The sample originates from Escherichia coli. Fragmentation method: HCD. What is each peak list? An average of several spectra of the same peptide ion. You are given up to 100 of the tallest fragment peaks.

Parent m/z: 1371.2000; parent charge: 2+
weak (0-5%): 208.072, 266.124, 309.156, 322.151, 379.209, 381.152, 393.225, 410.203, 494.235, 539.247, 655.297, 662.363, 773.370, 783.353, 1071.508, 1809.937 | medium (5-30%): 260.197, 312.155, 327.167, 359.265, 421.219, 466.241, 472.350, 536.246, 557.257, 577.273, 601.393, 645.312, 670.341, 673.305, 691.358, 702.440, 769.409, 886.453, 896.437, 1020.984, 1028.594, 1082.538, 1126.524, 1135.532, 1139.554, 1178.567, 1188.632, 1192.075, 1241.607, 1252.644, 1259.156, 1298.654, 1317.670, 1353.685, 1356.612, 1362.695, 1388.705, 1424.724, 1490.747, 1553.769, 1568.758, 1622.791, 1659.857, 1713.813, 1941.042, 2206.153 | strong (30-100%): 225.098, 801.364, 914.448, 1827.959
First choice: SHPVDHQLPAGITAEC[Carbamidomethyl]PTQTEIVLK (99%)
Modifications: carbamidomethylation on C16
Chemical formula: C119H193N33O39S
Order taken from the database: S1-H2, P9-A10, P17-Q19, L24-K25
Marked peaks: 260.197 is y2, 359.265 is y3, 472.350 is y4, 601.393 is y5, 702.440 is y6, 1028.594 is y9, 1188.632 is y10, 1317.670 is y11, 1388.705 is y12, 1659.857 is y15, 1827.959 is y17, 1941.042 is y18, 2206.153 is y20, 1259.156 is y23^2, 225.098 is b2, 322.151 is b3, 421.219 is b4, 536.246 is b5, 673.305 is b6, 801.364 is b7, 914.448 is b8, 1082.538 is b10, 1139.554 is b11, 1252.644 is b12, 1353.685 is b13, 1424.724 is b14, 1553.769 is b15, 1713.813 is b16, 1135.532 is b21^2, 1192.075 is b22^2, 1241.607 is b23^2, 1809.937 is y17-H2O, 655.297 is b6-H2O, 783.353 is b7-H2O, 896.437 is b8-H2O, 1126.524 is b21-H2O^2, 393.225 is a4, 645.312 is a6, 773.370 is a7, 886.453 is a8, 1362.695 is p-NH3^2, 266.124 is int. HQ, 309.156 is int. PTQ-H2O, 312.155 is int. PVD, 327.167 is int. PTQ, 379.209 is int. HQL, 381.152 is int. DHQ, 494.235 is int. DHQL, 557.257 is int. PTQTE, 577.273 is int. PVDHQ, 670.341 is int. PTQTEI